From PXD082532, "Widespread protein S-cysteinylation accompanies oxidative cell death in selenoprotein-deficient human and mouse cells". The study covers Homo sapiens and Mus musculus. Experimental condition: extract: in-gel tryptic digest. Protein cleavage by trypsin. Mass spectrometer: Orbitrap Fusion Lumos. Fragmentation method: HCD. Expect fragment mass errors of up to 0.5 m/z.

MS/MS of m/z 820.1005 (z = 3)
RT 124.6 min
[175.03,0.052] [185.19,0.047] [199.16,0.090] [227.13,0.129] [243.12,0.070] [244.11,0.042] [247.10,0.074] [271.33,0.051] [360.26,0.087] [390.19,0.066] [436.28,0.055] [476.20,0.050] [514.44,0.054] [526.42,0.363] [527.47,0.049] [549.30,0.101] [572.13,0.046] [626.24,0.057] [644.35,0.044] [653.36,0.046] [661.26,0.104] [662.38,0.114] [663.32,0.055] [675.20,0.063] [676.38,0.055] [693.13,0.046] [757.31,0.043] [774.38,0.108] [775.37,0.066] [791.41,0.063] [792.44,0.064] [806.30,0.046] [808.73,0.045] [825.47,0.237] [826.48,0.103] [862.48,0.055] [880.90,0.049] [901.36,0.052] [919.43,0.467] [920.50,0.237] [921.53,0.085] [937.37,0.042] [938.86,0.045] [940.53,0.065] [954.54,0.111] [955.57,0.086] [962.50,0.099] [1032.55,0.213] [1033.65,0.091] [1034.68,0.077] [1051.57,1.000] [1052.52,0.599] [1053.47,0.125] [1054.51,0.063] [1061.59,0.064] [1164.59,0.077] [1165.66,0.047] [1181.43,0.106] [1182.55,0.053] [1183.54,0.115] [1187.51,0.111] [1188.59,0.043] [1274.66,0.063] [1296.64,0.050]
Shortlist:
#1 [+42.0106]-QLTEM[+15.9949]LPSILNQLGADSLTSLR, probability 65%
Precursor neutral mass: 2457.280 Da
Peak annotations: 919.43 = y9; 825.47 = b15-H2O++; 920.50 = y9 isotope; 1032.55 = y10; 774.38 = b6; 661.26 = b5; 1033.65 = y10 isotope; 775.37 = b6 isotope; 791.41 = y7; 1274.66 = y12; 862.48 = y8; 175.03 = y1; 901.36 = y9-H2O; 476.20 = y4; 757.31 = b6-NH3